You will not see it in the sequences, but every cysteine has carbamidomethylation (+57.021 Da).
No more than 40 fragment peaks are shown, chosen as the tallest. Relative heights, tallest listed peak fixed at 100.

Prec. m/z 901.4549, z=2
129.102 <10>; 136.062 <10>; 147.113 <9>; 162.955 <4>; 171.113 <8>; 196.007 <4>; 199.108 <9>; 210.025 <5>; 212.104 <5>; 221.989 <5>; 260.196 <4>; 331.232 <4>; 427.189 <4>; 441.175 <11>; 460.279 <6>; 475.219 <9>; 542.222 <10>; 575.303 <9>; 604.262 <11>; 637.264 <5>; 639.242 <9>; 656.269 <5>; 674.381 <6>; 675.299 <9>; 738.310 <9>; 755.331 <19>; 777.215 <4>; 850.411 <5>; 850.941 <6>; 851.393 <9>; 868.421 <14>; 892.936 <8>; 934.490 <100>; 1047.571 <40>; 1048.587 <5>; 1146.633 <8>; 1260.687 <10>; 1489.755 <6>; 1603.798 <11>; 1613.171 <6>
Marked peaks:
- y1 +K, 147.113
- y2 +I, 260.196
- y3 +A, 331.232
- y4 +E, 460.279
- y5 +D, 575.303
- y6 +V, 674.381
- y8 +PY, 934.490
- y9 +I, 1047.571
- y10 +V, 1146.633
- y11 +N, 1260.687
- y13 +ND, 1489.755
- y14 +N, 1603.798
- y15 2+ +P, 850.941
- b2 +TP, 199.108
- b4 +NN, 427.189
- b5 +D, 542.222
- b6 +N, 656.269
- b7 +V, 755.331
- b8 +I, 868.421
- y1-H2O, 129.102
- b6-NH3, 639.242
- b7-NH3, 738.310
- b8-H2O, 850.411
- b8-NH3, 851.393
- a2, 171.113
- precursor-NH3 2+, 892.936
- internal PN, 212.104
- internal PNND, 441.175
- internal PYVD, 475.219
- internal PYVDE, 604.262
- internal PYVDEA, 675.299
Candidates, best first:
  TPNNDNVIPYVDEAIK: 99%
PTMs: none
Matched intensity: 88%
Bonds covered: 14 of 15

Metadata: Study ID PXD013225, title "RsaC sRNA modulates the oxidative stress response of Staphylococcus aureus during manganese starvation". Source organism: Staphylococcus aureus. Sample conditions: material: cytoplasmic proteins; method: label-free nanoLC-MS/MS. Cleaved with trypsin.